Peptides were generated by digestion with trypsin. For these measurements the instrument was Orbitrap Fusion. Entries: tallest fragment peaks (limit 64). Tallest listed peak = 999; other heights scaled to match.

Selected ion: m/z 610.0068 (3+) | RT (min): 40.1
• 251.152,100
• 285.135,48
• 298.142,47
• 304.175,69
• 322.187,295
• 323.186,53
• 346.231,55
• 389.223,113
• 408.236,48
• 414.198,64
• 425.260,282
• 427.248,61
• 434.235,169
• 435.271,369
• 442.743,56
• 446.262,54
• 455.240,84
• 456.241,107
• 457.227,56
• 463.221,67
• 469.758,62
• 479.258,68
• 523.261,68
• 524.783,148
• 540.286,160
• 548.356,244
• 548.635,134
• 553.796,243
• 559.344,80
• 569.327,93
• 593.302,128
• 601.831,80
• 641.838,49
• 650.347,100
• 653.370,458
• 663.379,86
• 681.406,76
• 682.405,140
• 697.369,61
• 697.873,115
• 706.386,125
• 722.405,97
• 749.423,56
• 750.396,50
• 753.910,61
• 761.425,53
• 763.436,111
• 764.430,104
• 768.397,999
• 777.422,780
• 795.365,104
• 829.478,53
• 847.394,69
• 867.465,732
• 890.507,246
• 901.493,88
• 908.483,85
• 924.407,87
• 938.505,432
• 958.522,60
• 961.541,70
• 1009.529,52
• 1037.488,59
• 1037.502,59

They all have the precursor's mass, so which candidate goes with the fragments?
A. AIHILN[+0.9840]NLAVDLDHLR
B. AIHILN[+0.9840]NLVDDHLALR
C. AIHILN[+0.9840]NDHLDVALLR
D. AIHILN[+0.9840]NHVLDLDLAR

It's A: AIHILN[+0.9840]NLAVDLDHLR. The number of matched b and y ions is 17 for A, 11 for B, 8 for C and 9 for D.

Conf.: fairly high
Competing matches: AIHILNN[+0.9840]LAVDLDHLR, very low
Fragment assignments (first sequence): {"y3": 425.260, "y4": 540.286, "y5": 653.370, "y6": 768.397, "y7": 867.465, "y7++": 434.235, "y8": 938.505, "y8++": 469.758, "y12++": 697.369, "y13++": 753.910, "y14+++": 548.635, "b3": 322.187, "b4": 435.271, "b5": 548.356, "b6": 663.379, "b7": 777.422, "b8": 890.507, "b9": 961.541, "y3-NH3": 408.236, "y4-NH3": 523.261, "y6-H2O": 750.396, "b3-H2O": 304.175, "b6-H2O++": 323.186, "a7": 749.423, "int(IH)": 251.152, "int(N[+0.9840]NLA)": 414.198, "int(ILN[+0.9840]N)": 456.241, "int(HILN[+0.9840])": 479.258}